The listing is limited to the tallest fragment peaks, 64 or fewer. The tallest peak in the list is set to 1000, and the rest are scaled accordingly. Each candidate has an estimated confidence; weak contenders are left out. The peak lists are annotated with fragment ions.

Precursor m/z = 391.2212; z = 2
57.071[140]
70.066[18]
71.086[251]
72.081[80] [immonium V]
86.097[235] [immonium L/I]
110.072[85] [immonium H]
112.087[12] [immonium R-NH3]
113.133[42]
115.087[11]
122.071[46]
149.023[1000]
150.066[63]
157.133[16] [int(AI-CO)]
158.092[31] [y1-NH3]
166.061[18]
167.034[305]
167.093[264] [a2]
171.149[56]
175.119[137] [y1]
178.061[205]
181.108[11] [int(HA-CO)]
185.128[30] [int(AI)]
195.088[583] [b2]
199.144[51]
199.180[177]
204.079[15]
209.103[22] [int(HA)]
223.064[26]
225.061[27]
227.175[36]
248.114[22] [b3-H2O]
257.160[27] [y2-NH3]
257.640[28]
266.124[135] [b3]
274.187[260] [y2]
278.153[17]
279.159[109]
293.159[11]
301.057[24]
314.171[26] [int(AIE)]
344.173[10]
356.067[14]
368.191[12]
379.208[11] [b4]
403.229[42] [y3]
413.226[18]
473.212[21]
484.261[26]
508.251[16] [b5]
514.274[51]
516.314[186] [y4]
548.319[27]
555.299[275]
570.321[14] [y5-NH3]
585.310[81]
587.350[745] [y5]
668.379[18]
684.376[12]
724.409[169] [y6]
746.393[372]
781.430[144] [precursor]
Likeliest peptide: GHAIEVR
How sure: 0.99
Modifications: none | Formula: C33H56N12O10 | Precursor error: +4.6 ppm | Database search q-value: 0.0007

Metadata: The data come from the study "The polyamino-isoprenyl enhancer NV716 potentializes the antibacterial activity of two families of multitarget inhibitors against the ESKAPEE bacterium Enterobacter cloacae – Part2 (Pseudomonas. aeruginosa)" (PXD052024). The origin of the sample is Pseudomonas aeruginosa BWHPSA046. Digestion protease: trypsin. Instrument = Q Exactive Plus. Where isotope peaks gave a fragment's charge, it was converted to its singly charged m/z.